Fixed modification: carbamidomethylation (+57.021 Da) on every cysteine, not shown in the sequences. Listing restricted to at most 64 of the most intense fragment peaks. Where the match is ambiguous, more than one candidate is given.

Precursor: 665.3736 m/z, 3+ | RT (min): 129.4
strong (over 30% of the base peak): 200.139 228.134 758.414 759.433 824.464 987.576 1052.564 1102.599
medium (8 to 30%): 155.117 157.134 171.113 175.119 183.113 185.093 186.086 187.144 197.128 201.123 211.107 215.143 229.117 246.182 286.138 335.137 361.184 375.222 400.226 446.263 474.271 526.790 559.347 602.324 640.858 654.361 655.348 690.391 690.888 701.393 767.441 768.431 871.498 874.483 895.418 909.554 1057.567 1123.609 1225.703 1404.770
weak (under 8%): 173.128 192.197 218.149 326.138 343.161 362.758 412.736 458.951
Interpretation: RPSIAELGLDALGVQLGER
Reliability: firm
PTMs: none; Elemental formula: C86H148N26O28; Calculated monoisotopic mass: 1993.0956 Da; Precursor mass error: +1.7 ppm; Bond coverage: 12 of 18; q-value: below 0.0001; Protein: FAD-dependent pyridine nucleotide-disulphide oxidoreductase (Rmet_3554, Q1LHF0); Observed mass: 1993.099 Da; Order not fixed by the main ion series: R1-E6, G17-E18
Fragment ions:
758.414  y7
824.464  b8
1052.564  b10
871.498  y8
602.324  y5
654.361  b6
1123.609  b11
767.441  b7
175.119  y1
701.393  y6
526.790  b10^2+
474.271  y4
286.138  internal GLD
375.222  b7-H2O^2+
361.184  y3
1057.567  y10
412.736  b8^2+

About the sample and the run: Taxon: Cupriavidus metallidurans CH34. The sample: medium: Tris-buffered mineral salt medium with sodium gluconate. Protease used: trypsin. MS/MS on Orbitrap Exploris 480, fragmentation by HCD.